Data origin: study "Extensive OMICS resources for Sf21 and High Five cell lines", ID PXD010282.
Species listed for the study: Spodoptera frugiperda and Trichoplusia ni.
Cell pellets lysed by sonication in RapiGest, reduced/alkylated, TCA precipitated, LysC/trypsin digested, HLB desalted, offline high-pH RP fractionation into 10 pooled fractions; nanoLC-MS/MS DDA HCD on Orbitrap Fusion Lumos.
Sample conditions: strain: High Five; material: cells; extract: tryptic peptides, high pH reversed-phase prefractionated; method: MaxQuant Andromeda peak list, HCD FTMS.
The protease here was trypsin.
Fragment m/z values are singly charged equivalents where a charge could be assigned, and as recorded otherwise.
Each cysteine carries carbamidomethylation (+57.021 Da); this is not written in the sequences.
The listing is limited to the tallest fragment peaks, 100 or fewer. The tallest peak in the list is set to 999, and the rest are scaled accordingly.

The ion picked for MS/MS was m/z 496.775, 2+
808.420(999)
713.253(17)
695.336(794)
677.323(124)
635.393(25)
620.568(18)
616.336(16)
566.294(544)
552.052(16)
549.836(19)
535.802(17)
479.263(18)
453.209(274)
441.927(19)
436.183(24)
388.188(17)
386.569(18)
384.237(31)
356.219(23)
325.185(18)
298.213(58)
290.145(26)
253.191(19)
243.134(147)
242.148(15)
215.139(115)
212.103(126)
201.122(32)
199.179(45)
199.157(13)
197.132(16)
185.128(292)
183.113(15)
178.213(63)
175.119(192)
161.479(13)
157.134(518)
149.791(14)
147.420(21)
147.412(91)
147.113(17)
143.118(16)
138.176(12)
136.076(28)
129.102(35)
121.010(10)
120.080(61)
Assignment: ALLEIYDR, 99%
Mods: none | Elemental formula: C45H73N11O14 | Calculated monoisotopic mass: 991.5338 Da | Matched intensity: 82% | Bond coverage: 6 of 7 | Precursor neutral mass: 991.535 Da | Residues whose order the peaks leave open: A1-L2
Assigned peaks: 136.076 is immonium Y, 157.134 is a2, 175.119 is y1, 185.128 is b2, 215.139 is int LE-CO, 243.134 is int LE, 290.145 is y2, 298.213 is b3, 356.219 is int LLE, 436.183 is y3-NH3, 453.209 is y3, 566.294 is y4, 677.323 is y5-H2O, 695.336 is y5, 808.420 is y6